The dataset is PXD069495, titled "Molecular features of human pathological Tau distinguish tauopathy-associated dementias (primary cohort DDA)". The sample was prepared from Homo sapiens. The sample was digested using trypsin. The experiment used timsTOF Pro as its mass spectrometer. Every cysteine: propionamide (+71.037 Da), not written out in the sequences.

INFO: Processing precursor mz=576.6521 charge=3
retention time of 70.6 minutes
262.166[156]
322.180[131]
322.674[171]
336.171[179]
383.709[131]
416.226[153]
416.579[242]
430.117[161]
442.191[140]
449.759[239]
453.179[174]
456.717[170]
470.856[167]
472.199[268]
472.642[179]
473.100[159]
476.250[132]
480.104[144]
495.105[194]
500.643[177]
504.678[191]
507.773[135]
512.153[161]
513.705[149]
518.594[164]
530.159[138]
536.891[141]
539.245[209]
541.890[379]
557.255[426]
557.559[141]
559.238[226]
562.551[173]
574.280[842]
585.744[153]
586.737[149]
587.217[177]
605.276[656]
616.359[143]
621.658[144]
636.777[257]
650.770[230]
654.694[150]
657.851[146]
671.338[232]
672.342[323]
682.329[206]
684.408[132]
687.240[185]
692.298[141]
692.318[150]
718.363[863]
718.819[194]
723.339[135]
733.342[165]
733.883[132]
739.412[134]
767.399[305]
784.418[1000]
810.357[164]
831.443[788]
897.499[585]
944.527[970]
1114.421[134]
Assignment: TKTENPLILIDEVDK [fairly high, 90%]
Mods: none; Calculated mass: 1726.9353 Da; Precursor error: -0.5 ppm; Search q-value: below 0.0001; Protein: Lon protease homolog, mitochondrial (LONP1, P36776); Residues: 580-594; Organism: Homo sapiens; Measured neutral mass: 1726.934 Da; Residues whose order the peaks leave open: T1-N5, D11-K15
Assigned peaks:
mz,ion
336.171,b6^2
383.709,b7-H2O^2
416.226,y7^2
442.191,internal TENP
557.255,b5-NH3
574.280,b5
605.276,y5
671.338,b6
718.363,y6
767.399,b7-NH3
784.418,b7
831.443,y7
897.499,b8
944.527,y8